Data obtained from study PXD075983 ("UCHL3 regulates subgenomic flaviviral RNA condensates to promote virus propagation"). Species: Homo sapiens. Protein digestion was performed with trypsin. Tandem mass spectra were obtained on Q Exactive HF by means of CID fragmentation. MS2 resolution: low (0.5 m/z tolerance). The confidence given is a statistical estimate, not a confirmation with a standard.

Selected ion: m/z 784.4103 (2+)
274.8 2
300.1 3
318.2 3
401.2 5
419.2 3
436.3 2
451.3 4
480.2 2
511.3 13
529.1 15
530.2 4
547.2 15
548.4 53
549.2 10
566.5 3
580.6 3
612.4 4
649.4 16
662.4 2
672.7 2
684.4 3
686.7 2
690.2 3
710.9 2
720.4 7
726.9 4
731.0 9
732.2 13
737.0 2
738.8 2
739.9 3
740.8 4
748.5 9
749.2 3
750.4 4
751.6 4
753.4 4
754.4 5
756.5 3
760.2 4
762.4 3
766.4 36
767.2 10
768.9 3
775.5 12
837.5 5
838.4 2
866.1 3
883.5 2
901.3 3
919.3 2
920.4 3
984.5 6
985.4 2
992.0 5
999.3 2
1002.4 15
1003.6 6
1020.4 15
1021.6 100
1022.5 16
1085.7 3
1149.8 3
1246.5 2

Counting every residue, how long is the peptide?
The peptide is 12 residues long.

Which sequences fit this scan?
STETQPSSTTPK[TMTpro], 99%

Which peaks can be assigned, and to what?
[(300.1, "b3-H2O+"), (318.2, "b3+"), (401.2, "b4-H2O+"), (419.2, "b4+"), (451.3, "y1+"), (511.3, "y7++"), (529.1, "b5-H2O+"), (547.2, "b5+"), (548.4, "y2+"), (549.2, "y2+ isotope"), (649.4, "y3+"), (750.4, "y4+"), (775.5, "prec-H2O++"), (837.5, "y5+"), (838.4, "y5+ isotope"), (901.3, "b9-H2O+"), (919.3, "b9+"), (1002.4, "b10-H2O+"), (1020.4, "b10+"), (1021.6, "y7+"), (1022.5, "y7+ isotope"), (1149.8, "y8+")]